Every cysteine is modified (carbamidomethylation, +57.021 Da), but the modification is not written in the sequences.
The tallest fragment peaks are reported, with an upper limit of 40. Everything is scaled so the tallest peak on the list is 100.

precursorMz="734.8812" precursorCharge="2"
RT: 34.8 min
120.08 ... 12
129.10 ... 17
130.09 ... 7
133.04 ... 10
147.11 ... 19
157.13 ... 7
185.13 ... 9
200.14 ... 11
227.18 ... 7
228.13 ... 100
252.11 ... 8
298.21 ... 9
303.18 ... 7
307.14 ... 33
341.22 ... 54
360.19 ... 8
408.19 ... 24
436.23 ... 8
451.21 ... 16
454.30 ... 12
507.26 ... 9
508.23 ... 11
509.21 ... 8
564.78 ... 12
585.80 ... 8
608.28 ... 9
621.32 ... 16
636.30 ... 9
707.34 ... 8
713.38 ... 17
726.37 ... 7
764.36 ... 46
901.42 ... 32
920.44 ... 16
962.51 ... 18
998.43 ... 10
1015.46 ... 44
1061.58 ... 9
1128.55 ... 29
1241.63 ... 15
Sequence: [+43.0058]-ALLINHGAEVTCK, confident, 99%
Mods: carbamylation on the N-terminus
Species: Homo sapiens
Order not fixed by the main ion series: A1-L2
Annotated peaks: {"b2+": 228.13, "b3+": 341.22, "y7+": 764.36, "y9+": 1015.46, "y2+": 307.14, "y8+": 901.42, "y10+": 1128.55, "y3+": 408.19, "y1+": 147.11, "b9+": 962.51, "y1-H2O+": 129.10, "y8++": 451.21, "y11++": 621.32, "y11+": 1241.63, "y10++": 564.78, "b4+": 454.30, "y9++": 508.23, "a2+": 200.14, "y9-NH3+": 998.43, "imm(C(cam))": 133.04, "y4+": 507.26, "y5+": 636.30, "b10+": 1061.58, "internal NH": 252.11, "y6+": 707.34, "y1-NH3+": 130.09, "parent-NH3++": 726.37, "internal LL": 227.18}

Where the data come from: Species: Homo sapiens. The sample: clinical group: histologically normal; time: adult; material: natural killer cells; extract: basic reversed-phase peptide fractionation; method: basic reversed-phase fractionation, LTQ Orbitrap Elite; fraction: 08. Fragmented using HCD.